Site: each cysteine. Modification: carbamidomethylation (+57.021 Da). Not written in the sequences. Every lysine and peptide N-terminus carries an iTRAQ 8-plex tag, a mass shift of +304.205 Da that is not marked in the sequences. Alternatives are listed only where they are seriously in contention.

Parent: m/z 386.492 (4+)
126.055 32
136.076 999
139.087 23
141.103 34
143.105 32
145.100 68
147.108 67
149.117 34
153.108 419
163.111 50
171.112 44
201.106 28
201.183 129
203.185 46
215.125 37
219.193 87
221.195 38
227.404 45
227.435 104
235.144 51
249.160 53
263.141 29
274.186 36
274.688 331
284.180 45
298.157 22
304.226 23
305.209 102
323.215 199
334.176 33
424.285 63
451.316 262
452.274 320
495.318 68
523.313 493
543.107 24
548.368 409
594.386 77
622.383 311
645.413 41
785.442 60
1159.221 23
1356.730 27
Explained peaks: 451.316 y1+ +K; 548.368 y2+ +P; 274.688 y2++; 645.413 y3+ +P; 323.215 y3++; 452.274 b1+ +F; 523.313 b2+ +A; 622.383 b3+ +V; 785.442 b4+ +Y; 424.285 a1+; 495.318 a2+; 594.386 a3+; 171.112 int. AV; 334.176 int. AVY; 136.076 immonium Y; 305.209 cleaved tag
Candidate peptides:
#1 FAVYLPPK	near certain
Modifications: only the fixed ones; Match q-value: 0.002; Order taken from the database: none

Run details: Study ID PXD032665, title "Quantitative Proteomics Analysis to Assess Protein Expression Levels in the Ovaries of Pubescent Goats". The sample was taken from Capra hircus. Sample details: strain: Anhui white goat; material: ovary; itraq mix: prepubertal and pubertal ovaries. Proteolysis was carried out with trypsin. For these measurements the instrument was Q Exactive HF.